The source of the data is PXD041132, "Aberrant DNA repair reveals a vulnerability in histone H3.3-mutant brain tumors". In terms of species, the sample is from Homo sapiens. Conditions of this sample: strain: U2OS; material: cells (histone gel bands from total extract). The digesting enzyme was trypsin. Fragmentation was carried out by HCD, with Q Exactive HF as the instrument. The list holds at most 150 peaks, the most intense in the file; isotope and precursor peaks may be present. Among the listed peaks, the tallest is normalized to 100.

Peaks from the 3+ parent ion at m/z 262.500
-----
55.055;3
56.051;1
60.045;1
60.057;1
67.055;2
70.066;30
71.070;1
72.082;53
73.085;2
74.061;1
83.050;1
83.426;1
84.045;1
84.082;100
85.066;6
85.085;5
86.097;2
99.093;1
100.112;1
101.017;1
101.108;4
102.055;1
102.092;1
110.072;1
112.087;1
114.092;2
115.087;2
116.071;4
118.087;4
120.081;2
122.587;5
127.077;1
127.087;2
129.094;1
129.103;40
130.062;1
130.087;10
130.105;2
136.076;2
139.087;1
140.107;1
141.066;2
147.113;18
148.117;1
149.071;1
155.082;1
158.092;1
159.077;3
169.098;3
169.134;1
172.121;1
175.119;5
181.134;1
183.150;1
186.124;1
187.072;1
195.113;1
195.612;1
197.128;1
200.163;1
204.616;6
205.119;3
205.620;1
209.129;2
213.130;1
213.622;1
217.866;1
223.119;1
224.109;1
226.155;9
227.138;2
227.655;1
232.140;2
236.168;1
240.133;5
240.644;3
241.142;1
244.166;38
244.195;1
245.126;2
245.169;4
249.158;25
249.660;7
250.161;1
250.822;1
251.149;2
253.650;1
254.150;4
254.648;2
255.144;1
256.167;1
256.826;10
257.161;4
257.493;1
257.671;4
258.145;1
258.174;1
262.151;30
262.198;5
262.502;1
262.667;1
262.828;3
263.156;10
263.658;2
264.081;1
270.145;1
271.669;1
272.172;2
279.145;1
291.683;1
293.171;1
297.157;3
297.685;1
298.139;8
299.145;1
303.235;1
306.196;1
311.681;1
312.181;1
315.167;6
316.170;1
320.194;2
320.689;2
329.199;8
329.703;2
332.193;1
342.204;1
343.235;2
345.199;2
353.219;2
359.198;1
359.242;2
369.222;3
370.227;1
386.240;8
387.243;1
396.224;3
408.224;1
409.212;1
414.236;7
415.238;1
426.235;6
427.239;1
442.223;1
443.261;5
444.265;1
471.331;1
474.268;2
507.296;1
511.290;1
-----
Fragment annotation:
Imm-P 70.066
Imm-P M+1 71.070
Imm-V 72.082
Imm-V M+1 73.085
y1(2+) 74.061
Imm-E-18 84.045
Imm-K-17 84.082
Imm-K-17 M+1 85.085
a1 101.108
Imm-E 102.055
y2(2+) 122.587
y1-18 129.103
y1-17 130.087
y1-18 M+1 130.105
y1 147.113
y1 M+1 148.117
GE-28 internal 159.077
b2-17 169.098
VP-28 internal 169.134
y3(2+) 172.121
b2 186.124
GE internal 187.072
VP internal 197.128
b4-18(2+) 213.130
b4-17(2+) 213.622
y2-18 226.155
y2-17 227.138
y4-17(2+) 227.655
y4(2+) 236.168
EK-18 internal 240.133
y2 244.166
y2 M+1 245.169
prec-17(3+) 256.826
prec-17(3+) M+1 257.161
prec-17(3+) M+2 257.493
EK internal 258.145
prec(3+) 262.502
b5(2+) 271.669
y5-18(2+) 291.683
b3-18 297.157
b3-17 298.139
b3-17 M+1 299.145
b6-17(2+) 311.681
b3 315.167
b3 M+1 316.170
b6(2+) 320.194
y6-17(2+) 320.689
y6(2+) 329.199
y6(2+) M+1 329.703
y3 343.235
GEKV internal 414.236
GEKV internal M+1 415.238
b4-17 426.235
b4-17 M+1 427.239
b4 443.261
b4 M+1 444.265
y4 471.331
Peptide: KGEKVPK - 0.99
Mods: none; Formula: C35H64N10O10; Theoretical neutral mass: 784.4807 Da; Explained intensity: 66%; From protein: Non-histone chromosomal protein HMG-17 (HMGN2, P05204); Taxon: Homo sapiens